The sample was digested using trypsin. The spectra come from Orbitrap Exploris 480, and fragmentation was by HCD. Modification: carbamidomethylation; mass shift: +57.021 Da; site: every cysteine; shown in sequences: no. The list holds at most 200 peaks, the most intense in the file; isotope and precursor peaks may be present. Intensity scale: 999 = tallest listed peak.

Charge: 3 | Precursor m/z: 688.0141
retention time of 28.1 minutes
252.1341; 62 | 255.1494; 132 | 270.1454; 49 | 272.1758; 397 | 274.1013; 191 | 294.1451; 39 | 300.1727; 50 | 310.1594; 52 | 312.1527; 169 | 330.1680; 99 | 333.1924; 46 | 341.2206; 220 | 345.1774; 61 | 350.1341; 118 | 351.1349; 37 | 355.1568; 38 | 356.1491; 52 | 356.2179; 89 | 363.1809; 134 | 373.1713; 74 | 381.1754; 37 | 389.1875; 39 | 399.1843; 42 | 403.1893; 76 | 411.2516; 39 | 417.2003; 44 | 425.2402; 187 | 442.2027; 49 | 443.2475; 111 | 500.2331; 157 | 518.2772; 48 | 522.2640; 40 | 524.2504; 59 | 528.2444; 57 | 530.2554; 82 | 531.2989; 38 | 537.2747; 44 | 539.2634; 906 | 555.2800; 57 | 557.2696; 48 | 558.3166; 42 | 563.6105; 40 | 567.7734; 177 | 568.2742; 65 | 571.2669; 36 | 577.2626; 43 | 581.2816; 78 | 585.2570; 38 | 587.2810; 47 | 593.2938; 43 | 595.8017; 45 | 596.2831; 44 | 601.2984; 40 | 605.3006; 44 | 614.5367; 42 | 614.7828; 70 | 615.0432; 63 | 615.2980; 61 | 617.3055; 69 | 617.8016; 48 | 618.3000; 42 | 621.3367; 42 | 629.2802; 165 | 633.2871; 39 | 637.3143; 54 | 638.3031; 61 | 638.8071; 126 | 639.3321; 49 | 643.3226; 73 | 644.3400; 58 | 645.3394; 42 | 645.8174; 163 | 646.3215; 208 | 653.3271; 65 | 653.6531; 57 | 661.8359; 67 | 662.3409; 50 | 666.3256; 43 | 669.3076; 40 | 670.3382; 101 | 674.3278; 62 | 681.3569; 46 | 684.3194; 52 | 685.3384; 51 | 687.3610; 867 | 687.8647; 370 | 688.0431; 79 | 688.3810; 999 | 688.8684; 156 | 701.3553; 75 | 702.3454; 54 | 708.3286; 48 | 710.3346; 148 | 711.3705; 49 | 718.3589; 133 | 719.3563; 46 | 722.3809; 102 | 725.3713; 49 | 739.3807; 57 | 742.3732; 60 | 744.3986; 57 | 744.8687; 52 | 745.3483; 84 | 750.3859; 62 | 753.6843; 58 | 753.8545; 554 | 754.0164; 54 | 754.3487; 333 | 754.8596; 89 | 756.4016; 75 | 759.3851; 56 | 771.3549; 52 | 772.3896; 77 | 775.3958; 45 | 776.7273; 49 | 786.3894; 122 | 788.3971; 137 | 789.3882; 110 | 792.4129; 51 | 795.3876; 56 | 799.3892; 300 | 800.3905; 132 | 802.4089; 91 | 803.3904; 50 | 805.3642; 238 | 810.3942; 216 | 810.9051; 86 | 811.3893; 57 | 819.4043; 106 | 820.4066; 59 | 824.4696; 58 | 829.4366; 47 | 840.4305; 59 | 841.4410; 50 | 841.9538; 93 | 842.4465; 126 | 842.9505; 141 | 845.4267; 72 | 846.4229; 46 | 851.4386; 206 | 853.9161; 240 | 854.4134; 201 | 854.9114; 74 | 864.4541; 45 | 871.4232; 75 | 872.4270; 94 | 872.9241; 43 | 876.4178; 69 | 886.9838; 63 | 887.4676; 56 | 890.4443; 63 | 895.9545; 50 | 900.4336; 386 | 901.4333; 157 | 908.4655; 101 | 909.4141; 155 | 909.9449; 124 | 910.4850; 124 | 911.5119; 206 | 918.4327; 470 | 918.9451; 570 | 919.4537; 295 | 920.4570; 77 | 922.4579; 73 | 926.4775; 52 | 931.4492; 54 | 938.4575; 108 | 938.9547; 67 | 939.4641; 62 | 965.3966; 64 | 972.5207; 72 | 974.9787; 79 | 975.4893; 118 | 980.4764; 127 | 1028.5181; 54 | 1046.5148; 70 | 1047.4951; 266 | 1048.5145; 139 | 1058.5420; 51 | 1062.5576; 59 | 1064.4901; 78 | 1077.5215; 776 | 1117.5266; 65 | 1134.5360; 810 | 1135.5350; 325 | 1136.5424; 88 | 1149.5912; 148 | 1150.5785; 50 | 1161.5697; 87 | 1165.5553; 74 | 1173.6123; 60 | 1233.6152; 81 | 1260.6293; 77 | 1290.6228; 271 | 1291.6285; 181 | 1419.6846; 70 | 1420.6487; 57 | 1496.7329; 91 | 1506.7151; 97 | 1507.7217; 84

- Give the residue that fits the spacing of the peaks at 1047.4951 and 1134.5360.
  gap=87.0409; residue=serine (S); residue mass=87.0320

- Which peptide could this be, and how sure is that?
  IIESISEGVSFTGLEHGMR
Reliability: 99%

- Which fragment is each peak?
  y3 (363.1809); y4 (500.2331); y5 (629.2802); y6 (742.3732); y7 (799.3892); y8 (900.4336); y9 (1047.4951); y9++ (524.2504); y10 (1134.5360); y10++ (567.7734); y11 (1233.6152); y11++ (617.3055); y12 (1290.6228); y12++ (645.8174); y13 (1419.6846); y13++ (710.3346); y14 (1506.7151); y14++ (753.8545); y15++ (810.3942); y16++ (853.9161); y17++ (918.4327); y18++ (974.9787); b3 (356.2179); b4 (443.2475); b8 (829.4366); y8-NH3++ (442.2027); y10-NH3 (1117.5266); y12-NH3++ (637.3143); y14-NH3++ (745.3483); y17-H2O++ (909.4141); b4-H2O (425.2402); b9-H2O (910.4850); internal SEG (274.1013); internal IES-H2O (312.1527); internal IES (330.1680); internal SEGV (373.1713); internal ESIS (417.2003); y10++ isotope (568.2742); y11++ isotope (617.8016); y11++ 2nd isotope (618.3000); y12++ isotope (646.3215); y7 isotope (800.3905); y16++ isotope (854.4134); y16++ 2nd isotope (854.9114); y8 isotope (901.4333); y10 isotope (1135.5350); y10 2nd isotope (1136.5424); y12 isotope (1291.6285); y14 isotope (1507.7217)